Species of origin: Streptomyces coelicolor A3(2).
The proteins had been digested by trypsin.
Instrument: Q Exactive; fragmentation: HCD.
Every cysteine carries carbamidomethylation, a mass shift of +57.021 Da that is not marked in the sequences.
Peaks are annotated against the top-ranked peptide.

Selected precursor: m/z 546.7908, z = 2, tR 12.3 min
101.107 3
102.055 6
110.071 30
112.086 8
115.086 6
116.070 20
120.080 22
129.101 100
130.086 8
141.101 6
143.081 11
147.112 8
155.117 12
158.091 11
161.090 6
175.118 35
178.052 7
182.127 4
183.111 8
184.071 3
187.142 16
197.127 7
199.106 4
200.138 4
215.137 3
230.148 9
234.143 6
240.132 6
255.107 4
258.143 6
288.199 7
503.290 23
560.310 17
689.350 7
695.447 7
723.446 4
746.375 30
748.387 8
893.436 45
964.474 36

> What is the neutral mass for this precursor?
Evaluating 2 × (m/z − 1.00728) gives 1091.567 Da.

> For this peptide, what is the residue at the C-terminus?
R = arginine.

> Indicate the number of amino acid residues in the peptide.
The peptide has 10 residues.

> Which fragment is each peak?
- 175.118: y1
- 288.199: y2
- 503.290: y4
- 560.310: y5
- 689.350: y6
- 746.375: y7
- 893.436: y8
- 964.474: y9
- 200.138: b2
- 158.091: y1-NH3
- 182.127: b2-H2O
- 183.111: b2-NH3
- 101.107: a1
- 187.142: int(TI-CO)
- 197.127: int(TI-H2O)
- 215.137: int(TI)
- 102.055: imm(E)
- 112.086: imm(R-NH3)
- 120.080: imm(F)

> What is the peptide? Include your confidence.
1. KAFGEGNTIR	almost certain, 99%

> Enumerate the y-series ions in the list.
y1, y2, y4, y5, y6, y7, y8 and y9.

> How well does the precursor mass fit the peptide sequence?
The calculated value is m/z 546.7935, and the resulting error is -4.9 ppm.

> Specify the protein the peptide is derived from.
Glycine betaine transport system permease protein (opuABC, Q9RJ81), residues 798 to 807.